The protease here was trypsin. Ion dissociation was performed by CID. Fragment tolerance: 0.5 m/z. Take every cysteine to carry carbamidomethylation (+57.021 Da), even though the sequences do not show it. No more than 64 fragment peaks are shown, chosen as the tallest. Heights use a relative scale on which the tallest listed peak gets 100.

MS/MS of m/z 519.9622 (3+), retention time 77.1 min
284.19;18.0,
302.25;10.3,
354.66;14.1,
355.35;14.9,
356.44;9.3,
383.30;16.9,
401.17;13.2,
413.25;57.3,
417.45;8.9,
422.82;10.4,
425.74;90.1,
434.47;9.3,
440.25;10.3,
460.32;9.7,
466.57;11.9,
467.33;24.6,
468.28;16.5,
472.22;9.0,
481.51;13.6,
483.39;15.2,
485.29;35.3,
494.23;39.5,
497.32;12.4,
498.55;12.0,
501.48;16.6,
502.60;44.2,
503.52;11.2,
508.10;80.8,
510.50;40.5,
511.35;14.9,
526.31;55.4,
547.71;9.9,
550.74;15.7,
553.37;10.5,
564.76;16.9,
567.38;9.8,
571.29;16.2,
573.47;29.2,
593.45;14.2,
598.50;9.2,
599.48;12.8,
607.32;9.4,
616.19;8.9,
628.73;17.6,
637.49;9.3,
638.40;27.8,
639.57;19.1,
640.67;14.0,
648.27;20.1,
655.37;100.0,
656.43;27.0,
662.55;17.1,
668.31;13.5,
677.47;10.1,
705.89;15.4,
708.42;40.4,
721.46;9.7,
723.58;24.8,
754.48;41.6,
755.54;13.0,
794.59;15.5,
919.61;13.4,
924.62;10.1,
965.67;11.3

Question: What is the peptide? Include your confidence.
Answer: SK[Label:13C(6)15N(2)]GNVVDPNILIDR[Label:13C(6)15N(4)]
P(correct): 99%
Also possible: none

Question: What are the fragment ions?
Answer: 413.25 (y3+ +IDR[Label:13C(6)15N(4)]), 526.31 (y4+ +L), 425.74 (y7++ +PNI), 483.39 (y8++ +D), 494.23 (b5+), 593.45 (b6+ +V), 708.42 (b7+ +D), 354.66 (b7++), 460.32 (b9++ +PN), 573.47 (b11++ or y10-H2O++)

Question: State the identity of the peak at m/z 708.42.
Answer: The ion at m/z 708.42 is b7+, corresponding to the first 7 residues (SKGNVVD), charge 1+.

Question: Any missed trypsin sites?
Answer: None.

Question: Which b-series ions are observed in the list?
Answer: b5, b6, b7 and b9.